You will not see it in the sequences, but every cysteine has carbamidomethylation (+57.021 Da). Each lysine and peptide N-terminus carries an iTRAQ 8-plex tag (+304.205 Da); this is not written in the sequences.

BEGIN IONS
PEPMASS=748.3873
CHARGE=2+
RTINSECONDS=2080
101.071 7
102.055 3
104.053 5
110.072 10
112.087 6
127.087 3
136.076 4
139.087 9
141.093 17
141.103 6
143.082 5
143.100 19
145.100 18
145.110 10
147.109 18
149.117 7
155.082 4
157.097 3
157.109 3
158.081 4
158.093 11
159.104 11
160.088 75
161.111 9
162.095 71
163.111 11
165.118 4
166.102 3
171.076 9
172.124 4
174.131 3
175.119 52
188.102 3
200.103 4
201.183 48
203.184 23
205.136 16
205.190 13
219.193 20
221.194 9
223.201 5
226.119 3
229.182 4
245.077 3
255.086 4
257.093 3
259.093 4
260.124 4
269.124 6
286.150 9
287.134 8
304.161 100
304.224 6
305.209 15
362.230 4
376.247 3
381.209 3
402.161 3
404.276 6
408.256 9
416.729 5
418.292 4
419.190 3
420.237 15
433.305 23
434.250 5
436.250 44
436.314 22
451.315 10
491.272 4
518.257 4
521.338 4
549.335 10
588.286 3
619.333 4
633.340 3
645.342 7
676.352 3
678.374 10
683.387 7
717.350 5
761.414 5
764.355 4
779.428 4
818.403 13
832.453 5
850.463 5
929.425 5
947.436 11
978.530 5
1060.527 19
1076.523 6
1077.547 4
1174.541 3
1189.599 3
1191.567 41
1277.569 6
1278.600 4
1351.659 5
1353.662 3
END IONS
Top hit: MIETAQVDER [firm]
Calculated mass: 1494.7655 Da; Explained intensity: 33%; Backbone bonds with an ion: 9 of 9; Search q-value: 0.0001; Source protein: Ras-related protein Rab-21 (RAB21, Q9UL25); Protein positions: 180-189; Taxon: Homo sapiens; Residues the ladder does not order: none
Fragment annotation:
  304.161 y(2)
  175.119 y(1)
  436.250 b(1)
  1060.527 y(9)
  818.403 y(7)
  947.436 y(8)
  158.093 y(1)-NH3
  549.335 b(2)
  678.374 b(3)
  408.256 a(1)
  286.150 y(2)-H2O
  287.134 y(2)-NH3
  101.071 immonium Q
  112.087 immonium R-NH3
  978.530 b(6)
  717.350 y(6)
  850.463 b(5)
  761.414 b(4)-H2O
  104.053 immonium M
  929.425 y(8)-H2O
  832.453 b(5)-H2O
  779.428 b(4)
  521.338 a(2)
  518.257 y(4)
  157.109 y(1)-H2O
  419.190 y(3)
  102.055 immonium E
  402.161 y(3)-NH3

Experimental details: The sample under study is from Homo sapiens. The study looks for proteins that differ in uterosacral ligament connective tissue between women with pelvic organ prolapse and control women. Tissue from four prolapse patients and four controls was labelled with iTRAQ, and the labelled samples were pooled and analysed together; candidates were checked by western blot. The sample: material: uterosacral ligament connective tissue. Peptides were produced with trypsin as the protease. Data were collected on Q Exactive.